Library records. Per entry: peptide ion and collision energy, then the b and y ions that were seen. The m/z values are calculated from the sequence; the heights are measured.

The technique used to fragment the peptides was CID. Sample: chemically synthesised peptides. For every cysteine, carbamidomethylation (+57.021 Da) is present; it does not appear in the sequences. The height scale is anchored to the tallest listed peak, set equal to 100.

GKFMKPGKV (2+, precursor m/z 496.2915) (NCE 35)
(874.497 2) [b8]  (806.459 100) [y7]  (746.402 2) [b7]  (689.380 18) [b6]  (659.391 38) [y6]  (592.328 12) [b5]
(528.350 16) [y5]  (467.781 3) [y8^2]  (464.233 19) [b4]  (437.752 84) [b8^2]  (403.733 9) [y7^2]  (400.255 32) [y4]
(333.192 16) [b3]  (303.203 1) [y3]  (296.667 1) [b5^2]  (246.181 3) [y2]  (232.620 1) [b4^2]  (186.124 36) [b2]

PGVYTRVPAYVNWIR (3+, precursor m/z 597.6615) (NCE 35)
(1537.827 1) [y12]  (1503.774 1) [b13]  (1317.695 1) [b12]  (1203.652 1) [b11]  (1117.615 1) [y9]  (1104.584 3) [b10]
(1018.547 8) [y8]  (941.520 5) [b9]  (921.494 3) [y7]  (870.483 1) [b8]  (850.457 9) [y6]  (847.462 83) [y14^2]
(818.952 49) [y13^2]  (808.933 1) [b14^2]  (773.430 11) [b7]  (769.417 100) [y12^2]  (752.391 3) [b13^2]  (687.886 27) [y11^2]
(687.394 27) [y5]  (674.362 2) [b6]  (659.351 4) [b12^2]  (637.362 6) [y10^2]  (602.330 1) [b11^2]  (588.325 23) [y4]
(559.311 1) [y9^2]  (552.795 9) [b10^2]  (518.261 1) [b5]  (509.777 10) [y8^2]  (474.282 5) [y3]  (471.264 7) [b9^2]
(435.745 3) [b8^2]  (425.732 2) [y6^2]  (417.213 2) [b4]  (387.219 8) [b7^2]  (344.200 1) [y5^2]  (337.685 7) [b6^2]
(294.666 1) [y4^2]  (288.203 1) [y2]  (254.150 8) [b3]  (175.119 1) [y1]

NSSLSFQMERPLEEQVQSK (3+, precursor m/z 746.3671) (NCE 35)
(1601.795 1) [y13]  (1277.594 1) [b11]  (1213.654 1) [y10]  (1180.542 3) [b10]  (1062.026 5) [y18^2]  (1057.552 19) [y9]
(1045.994 5) [b18^2]  (1024.440 3) [b9]  (1002.478 8) [b17^2]  (974.993 28) [y16^2]  (960.500 5) [y8]  (938.449 7) [b16^2]
(895.398 3) [b8]  (888.915 8) [b15^2]  (874.935 18) [y14^2]  (847.416 9) [y7]  (801.401 14) [y13^2]  (764.357 7) [b7]
(737.372 100) [y12^2]  (718.373 30) [y6]  (695.843 7) [b12^2]  (671.852 11) [y11^2]  (639.301 2) [b11^2]  (636.299 5) [b6]
(607.330 18) [y10^2]  (590.774 9) [b10^2]  (589.330 3) [y5]  (529.280 9) [y9^2]  (489.230 5) [b5]  (461.272 2) [y4]
(424.211 1) [y7^2]  (402.198 3) [b4]  (362.203 4) [y3]  (295.169 1) [y5^2]  (289.114 1) [b3]  (234.145 1) [y2]
(231.140 1) [y4^2]

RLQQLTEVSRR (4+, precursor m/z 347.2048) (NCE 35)
(740.441 1) [b6]  (639.394 1) [b5]  (606.346 1) [b10^2]  (558.810 1) [y9^2]  (528.296 1) [b9^2]  (526.310 17) [b4]
(517.320 1) [y4]  (494.780 24) [y8^2]  (484.780 1) [b8^2]  (435.246 1) [b7^2]  (430.751 31) [y7^2]  (418.252 1) [y3]
(410.570 1) [y10^3]  (404.567 1) [b10^3]  (398.251 11) [b3]  (374.209 100) [y6^2]  (372.876 3) [y9^3]  (370.724 2) [b6^2]
(331.220 1) [y2]  (330.189 4) [y8^3]  (323.685 5) [y5^2]  (320.200 10) [b5^2]  (287.503 8) [y7^3]  (270.192 16) [b2]
(263.658 11) [b4^2]  (259.164 2) [y4^2]  (249.808 7) [y6^3]  (199.629 13) [b3^2]  (175.119 2) [y1]  (173.112 1) [y4^3]
(166.114 1) [y2^2]  (140.089 1) [y3^3]  (111.078 1) [y2^3]

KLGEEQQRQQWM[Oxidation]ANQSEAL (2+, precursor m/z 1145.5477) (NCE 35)
(1991.888 1) [y16]  (1958.914 1) [b16]  (1862.845 5) [y15]  (1743.823 5) [b14]  (1733.802 7) [y14]  (1629.780 11) [b13]
(1605.744 4) [y13]  (1558.743 15) [b12]  (1477.685 11) [y12]  (1411.708 31) [b11]  (1321.584 3) [y11]  (1225.628 35) [b10]
(1193.526 3) [y10]  (1097.570 21) [b9]  (1081.500 22) [y18^2]  (1080.000 100) [b18^2]  (1065.467 17) [y9]  (1044.482 66) [b17^2]
(1024.958 11) [y17^2]  (996.447 5) [y16^2]  (979.961 19) [b16^2]  (969.511 18) [b8]  (936.445 34) [b15^2]  (879.388 6) [y8]
(872.415 14) [b14^2]  (867.405 1) [y14^2]  (815.394 11) [b13^2]  (813.410 10) [b7]  (803.376 1) [y13^2]  (779.875 3) [b12^2]
(739.346 2) [y12^2]  (732.352 7) [y7]  (706.357 1) [b11^2]  (685.352 8) [b6]  (661.315 7) [y6]  (613.318 3) [b10^2]
(557.293 5) [b5]  (549.289 1) [b9^2]  (547.272 2) [y5]  (428.250 3) [b4]  (419.214 1) [y4]  (332.182 1) [y3]